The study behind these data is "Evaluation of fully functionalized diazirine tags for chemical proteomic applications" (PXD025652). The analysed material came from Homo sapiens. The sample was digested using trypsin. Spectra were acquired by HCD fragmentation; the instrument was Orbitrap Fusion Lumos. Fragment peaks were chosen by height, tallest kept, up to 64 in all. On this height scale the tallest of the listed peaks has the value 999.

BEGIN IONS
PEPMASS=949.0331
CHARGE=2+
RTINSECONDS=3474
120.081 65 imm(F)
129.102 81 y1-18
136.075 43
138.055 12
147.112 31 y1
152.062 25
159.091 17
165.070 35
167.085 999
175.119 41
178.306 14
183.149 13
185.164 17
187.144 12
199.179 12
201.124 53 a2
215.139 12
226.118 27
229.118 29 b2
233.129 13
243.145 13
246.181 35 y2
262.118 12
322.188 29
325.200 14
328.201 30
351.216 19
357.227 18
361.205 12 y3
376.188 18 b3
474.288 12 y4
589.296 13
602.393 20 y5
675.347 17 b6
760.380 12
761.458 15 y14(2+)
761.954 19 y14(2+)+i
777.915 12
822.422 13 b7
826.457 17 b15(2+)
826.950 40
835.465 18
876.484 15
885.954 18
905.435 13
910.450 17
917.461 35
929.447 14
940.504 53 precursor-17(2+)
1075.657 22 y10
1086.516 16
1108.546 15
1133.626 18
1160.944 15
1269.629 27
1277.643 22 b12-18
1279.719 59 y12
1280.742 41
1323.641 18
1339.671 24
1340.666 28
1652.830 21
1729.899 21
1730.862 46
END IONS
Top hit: DIFNKGFGFGLVKLDVK, 0.99
Mods: none; Chemical formula: C91H141N21O23; Backbone bonds with an ion: 10 of 16; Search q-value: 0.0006; Source protein: Non-selective voltage-gated ion channel VDAC2 (VDAC2, P45880)